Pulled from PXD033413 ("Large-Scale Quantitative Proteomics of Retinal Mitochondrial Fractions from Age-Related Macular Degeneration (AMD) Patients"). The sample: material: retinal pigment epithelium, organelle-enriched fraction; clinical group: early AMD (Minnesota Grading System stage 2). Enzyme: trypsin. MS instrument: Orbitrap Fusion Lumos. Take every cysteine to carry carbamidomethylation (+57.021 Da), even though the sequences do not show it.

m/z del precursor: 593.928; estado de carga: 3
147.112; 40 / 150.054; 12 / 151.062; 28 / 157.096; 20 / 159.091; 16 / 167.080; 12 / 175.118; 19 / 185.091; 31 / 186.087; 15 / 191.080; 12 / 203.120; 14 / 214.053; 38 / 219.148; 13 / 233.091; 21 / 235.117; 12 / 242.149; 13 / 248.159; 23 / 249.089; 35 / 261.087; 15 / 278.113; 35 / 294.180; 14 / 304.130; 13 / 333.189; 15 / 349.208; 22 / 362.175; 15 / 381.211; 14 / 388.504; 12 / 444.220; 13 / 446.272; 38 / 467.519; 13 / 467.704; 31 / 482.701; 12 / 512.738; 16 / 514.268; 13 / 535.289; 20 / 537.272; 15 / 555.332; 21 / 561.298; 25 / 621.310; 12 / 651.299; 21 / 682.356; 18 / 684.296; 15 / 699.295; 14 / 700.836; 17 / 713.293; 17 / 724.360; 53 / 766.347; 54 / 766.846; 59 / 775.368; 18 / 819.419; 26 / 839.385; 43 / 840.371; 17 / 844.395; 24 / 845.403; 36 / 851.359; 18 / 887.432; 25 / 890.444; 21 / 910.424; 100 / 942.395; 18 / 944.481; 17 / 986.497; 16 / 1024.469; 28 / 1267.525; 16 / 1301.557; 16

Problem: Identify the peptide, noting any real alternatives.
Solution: TM[Oxidation]MVNCHAHFWTTK
Assignment confidence: near certain, 98%
Not ruled out: none found

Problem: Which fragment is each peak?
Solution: y1 147.112; y2 248.159; y3 349.208; y4 535.289; y5 682.356; y6 819.419; y7 890.444; y8²⁺ 514.268; y10²⁺ 651.299; y11²⁺ 700.836; y12²⁺ 766.347; b2 249.089; b2-CH4SO 185.091; immonium W 159.091; y12²⁺ iso1 766.846
Likely also present: YNADYDLSAR, charge 2, m/z 594.27; its peaks: y1 175.118; b2 278.113; y3 333.189; y4 446.272; y5 561.298; y6 724.360; y7 839.385; y8 910.424; y9 1024.469